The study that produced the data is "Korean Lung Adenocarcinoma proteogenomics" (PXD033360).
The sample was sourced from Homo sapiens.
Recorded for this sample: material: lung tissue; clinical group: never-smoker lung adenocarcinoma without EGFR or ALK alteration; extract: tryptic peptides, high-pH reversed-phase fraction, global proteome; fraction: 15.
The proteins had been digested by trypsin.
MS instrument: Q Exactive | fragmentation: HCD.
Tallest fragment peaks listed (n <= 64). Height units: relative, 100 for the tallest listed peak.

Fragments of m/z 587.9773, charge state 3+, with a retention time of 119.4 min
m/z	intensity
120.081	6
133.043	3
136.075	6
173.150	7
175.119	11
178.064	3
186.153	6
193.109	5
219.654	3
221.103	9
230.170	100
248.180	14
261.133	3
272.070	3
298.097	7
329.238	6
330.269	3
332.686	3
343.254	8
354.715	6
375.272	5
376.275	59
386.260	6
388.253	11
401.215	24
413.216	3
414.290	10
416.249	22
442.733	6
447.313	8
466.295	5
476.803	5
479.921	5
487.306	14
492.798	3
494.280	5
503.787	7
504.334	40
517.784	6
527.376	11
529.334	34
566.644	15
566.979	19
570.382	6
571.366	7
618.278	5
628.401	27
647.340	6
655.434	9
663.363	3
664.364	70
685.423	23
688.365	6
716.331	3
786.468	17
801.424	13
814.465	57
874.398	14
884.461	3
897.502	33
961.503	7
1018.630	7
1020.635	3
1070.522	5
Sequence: (+229.16)-WLVGEM(+15.99)HC(+57.02)QK(+229.16), high
Modifications: a TMT 6/10/11-plex tag on the N-terminus, oxidation on M6, carbamidomethylation on C8 and a TMT 6/10/11-plex tag on K10; Chemical formula: C72[13C]8H126N18[15N]2O20S2; Monoisotopic mass: 1760.9108 Da; Precursor mass error: -0.4 ppm; Share of listed intensity explained: 71%; Protein match: Complement component C7 (C7, P10643); Protein positions: 619-628; Neutral mass: 1760.910 Da
Identified fragments:
- 230.17: cleaved tag
- 664.36: y3
- 376.28: y1
- 814.47: b5
- 504.33: y2
- 529.33: b2
- 897.50: b6-64
- 628.40: b3
- 401.22: y4^2
- 685.42: b4
- 416.25: b1
- 566.98: prec-64^3 iso1
- 786.47: a5
- 566.64: prec-64^3
- 487.31: y2-17
- 801.42: y4
- 388.25: a1
- 298.10: int(HC(+57.02))
- 961.50: b6
- 647.34: y3-17
- 1070.52: y7-64
- 884.46: y5-64
- 133.04: immonium C(cam)
- 332.69: y3^2